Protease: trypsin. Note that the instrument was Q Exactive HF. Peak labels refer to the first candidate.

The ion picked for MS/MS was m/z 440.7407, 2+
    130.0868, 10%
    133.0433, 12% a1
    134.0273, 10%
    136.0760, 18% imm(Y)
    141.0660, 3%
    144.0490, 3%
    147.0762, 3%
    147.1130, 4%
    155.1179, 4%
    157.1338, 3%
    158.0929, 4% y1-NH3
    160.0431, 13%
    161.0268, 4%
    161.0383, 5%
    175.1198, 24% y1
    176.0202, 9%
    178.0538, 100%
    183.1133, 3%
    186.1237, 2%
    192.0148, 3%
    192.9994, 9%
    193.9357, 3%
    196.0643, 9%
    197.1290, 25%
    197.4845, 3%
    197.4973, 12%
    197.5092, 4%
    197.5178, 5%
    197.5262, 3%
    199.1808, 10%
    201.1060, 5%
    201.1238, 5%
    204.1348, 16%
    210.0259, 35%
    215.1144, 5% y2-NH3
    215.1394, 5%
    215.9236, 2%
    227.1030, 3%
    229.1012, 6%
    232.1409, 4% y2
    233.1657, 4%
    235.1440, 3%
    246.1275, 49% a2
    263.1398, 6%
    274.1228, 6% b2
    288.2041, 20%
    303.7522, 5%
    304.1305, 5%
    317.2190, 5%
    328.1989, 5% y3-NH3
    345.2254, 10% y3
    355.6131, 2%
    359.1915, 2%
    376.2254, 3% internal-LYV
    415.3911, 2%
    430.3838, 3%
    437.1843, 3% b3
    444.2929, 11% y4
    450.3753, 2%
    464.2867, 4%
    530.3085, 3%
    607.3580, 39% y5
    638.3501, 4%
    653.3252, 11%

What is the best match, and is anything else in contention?
C(+57.02)LYVIGR (0.99)

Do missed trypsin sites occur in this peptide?
No site was missed.

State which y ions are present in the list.
y1, y2, y3, y4 and y5.

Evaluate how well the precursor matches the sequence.
The m/z should be 440.7391 in theory, so the error is +3.6 ppm.

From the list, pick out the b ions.
b2 and b3.